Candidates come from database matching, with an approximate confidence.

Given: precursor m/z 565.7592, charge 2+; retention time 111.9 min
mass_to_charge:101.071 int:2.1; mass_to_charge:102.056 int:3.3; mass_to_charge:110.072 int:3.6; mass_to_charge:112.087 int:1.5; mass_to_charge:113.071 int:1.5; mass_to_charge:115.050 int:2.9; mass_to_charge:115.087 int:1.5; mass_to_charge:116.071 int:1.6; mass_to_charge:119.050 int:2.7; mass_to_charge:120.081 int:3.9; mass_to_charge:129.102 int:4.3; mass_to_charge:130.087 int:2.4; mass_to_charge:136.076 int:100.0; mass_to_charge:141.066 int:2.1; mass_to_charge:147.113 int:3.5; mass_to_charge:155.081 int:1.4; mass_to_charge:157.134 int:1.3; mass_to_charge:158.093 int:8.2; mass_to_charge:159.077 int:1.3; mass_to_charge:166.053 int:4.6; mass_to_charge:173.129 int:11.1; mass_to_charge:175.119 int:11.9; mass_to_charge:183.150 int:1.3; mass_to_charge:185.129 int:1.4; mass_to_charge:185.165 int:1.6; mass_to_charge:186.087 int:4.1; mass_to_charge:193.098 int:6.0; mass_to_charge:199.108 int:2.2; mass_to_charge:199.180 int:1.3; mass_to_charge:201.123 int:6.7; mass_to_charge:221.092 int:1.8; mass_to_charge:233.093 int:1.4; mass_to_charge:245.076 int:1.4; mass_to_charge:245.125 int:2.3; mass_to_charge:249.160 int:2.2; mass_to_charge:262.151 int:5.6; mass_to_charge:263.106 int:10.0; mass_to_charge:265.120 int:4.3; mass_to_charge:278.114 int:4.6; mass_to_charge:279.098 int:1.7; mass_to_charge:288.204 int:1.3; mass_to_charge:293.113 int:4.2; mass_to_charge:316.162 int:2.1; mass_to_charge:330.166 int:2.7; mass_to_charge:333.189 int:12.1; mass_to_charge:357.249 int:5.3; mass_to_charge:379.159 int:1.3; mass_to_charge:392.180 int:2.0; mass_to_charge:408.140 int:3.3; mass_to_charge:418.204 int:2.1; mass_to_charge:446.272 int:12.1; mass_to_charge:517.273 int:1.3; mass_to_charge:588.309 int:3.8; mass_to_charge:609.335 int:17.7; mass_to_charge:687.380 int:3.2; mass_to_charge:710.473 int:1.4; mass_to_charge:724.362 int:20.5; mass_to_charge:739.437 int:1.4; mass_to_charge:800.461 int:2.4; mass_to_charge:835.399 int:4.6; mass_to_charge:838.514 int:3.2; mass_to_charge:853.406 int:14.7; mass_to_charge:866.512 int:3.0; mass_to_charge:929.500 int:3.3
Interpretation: GGYEDYLASR
Match confidence: near certain
Modifications: none
Monoisotopic mass: 1129.5040 Da
Intensity explained: 70%
Cleavages seen: 8 of 9
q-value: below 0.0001
Peak identities: 102.056 (imm. E), 112.087 (imm. R-NH3), 115.050 (b2), 136.076 (imm. Y), 141.066 (internal AS-H2O), 157.134 (internal LA-CO), 158.093 (y1-NH3), 159.077 (internal AS), 175.119 (y1), 185.129 (internal LA), 193.098 (internal GY-CO), 221.092 (internal GY), 245.076 (internal ED), 245.125 (y2-NH3), 262.151 (y2), 265.120 (internal YE-CO), 278.114 (b3), 279.098 (internal DY), 293.113 (internal YE), 316.162 (y3-NH3), 333.189 (y3), 392.180 (internal DYL), 408.140 (internal YED), 418.204 (y7-H2O++), 446.272 (y4), 609.335 (y5), 724.362 (y6), 835.399 (y7-H2O), 853.406 (y7)

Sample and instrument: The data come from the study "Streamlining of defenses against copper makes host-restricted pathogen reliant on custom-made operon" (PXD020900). Species of origin: Bordetella bronchiseptica. Recorded for this sample: material: cells; medium: Stainer-Scholte medium. The peptides result from digestion with trypsin. The mass spectrometer used for acquisition was Q Exactive.